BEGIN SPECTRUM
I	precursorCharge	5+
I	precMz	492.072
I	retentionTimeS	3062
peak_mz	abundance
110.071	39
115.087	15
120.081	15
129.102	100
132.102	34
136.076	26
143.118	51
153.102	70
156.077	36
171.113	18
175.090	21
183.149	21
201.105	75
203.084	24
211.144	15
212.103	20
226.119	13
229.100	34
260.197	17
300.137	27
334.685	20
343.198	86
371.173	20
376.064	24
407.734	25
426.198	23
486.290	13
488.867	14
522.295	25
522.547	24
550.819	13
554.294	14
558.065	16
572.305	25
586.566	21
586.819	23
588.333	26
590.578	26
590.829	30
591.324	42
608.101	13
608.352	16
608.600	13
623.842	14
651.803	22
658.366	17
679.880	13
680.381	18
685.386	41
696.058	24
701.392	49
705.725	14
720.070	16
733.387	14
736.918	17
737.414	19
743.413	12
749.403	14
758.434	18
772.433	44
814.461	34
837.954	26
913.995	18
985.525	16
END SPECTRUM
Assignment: PMAAPKVRFMTKIYHPNVDKL [high]
Modifications: none
Elemental formula: C113H182N30O27S2
Theoretical neutral mass: 2455.3232 Da
Matched intensity: 36%
Backbone bonds with an ion: 8 of 20
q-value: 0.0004
Measured neutral mass: 2455.324 Da
Matched peaks: immonium H 110.07, immonium F 120.08, y1+ 132.10, immonium Y 136.08, a2+ 201.11, b2+ 229.10, y2+ 260.20, b3+ 300.14, y6-NH3++ 334.69, y6++ 343.20, b4+ 371.17, int PNVD 426.20, int PNVDK 554.29, y5+ 588.33, b15+++ 591.32, b12++ 679.88, b12++ iso1 680.38, y6+ 685.39, y17+++ 696.06, y19+++ 743.41

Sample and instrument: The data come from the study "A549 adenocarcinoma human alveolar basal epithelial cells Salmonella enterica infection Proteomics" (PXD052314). The study's record names Escherichia coli and Homo sapiens. Recorded for this sample: strain: A549; material: cells. Undigested sample; no protease applied. Data were collected with HCD fragmentation on Orbitrap Exploris 480.